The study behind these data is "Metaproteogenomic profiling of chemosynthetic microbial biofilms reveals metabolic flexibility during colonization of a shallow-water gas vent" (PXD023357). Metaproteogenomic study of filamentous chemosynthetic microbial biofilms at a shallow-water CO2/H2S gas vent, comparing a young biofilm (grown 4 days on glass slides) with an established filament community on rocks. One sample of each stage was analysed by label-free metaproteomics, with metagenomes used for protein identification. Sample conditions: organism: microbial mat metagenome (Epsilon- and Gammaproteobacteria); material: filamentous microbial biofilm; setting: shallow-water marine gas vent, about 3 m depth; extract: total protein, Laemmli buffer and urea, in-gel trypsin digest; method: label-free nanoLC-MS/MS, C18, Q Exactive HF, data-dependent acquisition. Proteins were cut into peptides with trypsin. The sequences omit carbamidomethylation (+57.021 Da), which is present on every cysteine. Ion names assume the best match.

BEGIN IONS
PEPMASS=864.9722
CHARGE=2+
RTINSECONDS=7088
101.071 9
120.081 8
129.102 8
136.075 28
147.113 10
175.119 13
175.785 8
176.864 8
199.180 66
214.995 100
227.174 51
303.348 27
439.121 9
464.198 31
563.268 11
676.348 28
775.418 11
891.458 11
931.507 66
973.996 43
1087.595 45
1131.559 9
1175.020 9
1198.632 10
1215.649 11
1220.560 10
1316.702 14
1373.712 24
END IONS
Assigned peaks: 147.113 is y1 +K, 464.198 is y4 +DSD, 563.268 is y5 +V, 676.348 is y6 +L, 775.418 is y7 +V, 931.507 is y9 +GV, 1087.595 is y11 +GV, 1215.649 is y12 +Q, 1316.702 is y13 +T, 1373.712 is y14 +G, 227.174 is b2 +II, 129.102 is y1-H2O, 1198.632 is y12-NH3, 199.180 is a2, 101.071 is imm. Q
ID: IIEGTQGVGVVLVDSDK - 50%; ILEGTQGVGVVLVDSDK - 50%
Neutral mass: 1727.930 Da